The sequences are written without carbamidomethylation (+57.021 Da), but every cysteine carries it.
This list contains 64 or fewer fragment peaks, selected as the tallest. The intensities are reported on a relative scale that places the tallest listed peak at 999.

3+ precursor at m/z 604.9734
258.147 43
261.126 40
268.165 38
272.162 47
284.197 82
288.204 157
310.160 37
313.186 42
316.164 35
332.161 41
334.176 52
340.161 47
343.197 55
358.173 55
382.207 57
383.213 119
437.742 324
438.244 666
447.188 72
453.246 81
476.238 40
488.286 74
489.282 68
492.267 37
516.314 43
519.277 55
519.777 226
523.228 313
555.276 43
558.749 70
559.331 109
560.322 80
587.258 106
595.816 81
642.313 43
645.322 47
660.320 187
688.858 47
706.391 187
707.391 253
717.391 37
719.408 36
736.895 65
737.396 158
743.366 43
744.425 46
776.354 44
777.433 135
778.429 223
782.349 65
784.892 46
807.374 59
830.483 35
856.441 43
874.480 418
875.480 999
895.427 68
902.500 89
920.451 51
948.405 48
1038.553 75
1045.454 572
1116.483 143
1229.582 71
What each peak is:
383.21: y3
645.32: y5
776.35: y6
948.41: y8
1045.45: y9
523.23: y9++
1116.48: y10
558.75: y10++
1229.58: y11
284.20: b3
Call: LLGAASALAPGDMFDHAR, probable
Modifications: none | Calculated mass: 1811.8989 Da | Error: -0.3 ppm | Explained intensity: 19% | Bond coverage: 8 of 17 | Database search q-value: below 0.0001 | Observed mass: 1811.898 Da | Order taken from the database: L1-G3, A4-A7, G11-D12, F14-D15, H16-R18
Probable co-eluting peptide: GLYPAFAAELR (2+), giving y2 288.20, b3 334.18, y4 488.29, y6 706.39, y8 874.48, b9 920.45

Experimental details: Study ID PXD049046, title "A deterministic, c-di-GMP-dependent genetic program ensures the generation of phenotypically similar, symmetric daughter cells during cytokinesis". The sample was prepared from Myxococcus xanthus. The sample: material: cells; treatment: biotin 100 µM and cephalexin 35 µg/ml; time: 4 h; medium: 1% CTT liquid medium; extract: streptavidin enrichment of biotinylated proteins, on-bead tryptic digest. Protease used: trypsin. Fragmentation by HCD; spectra measured on Orbitrap Exploris 480.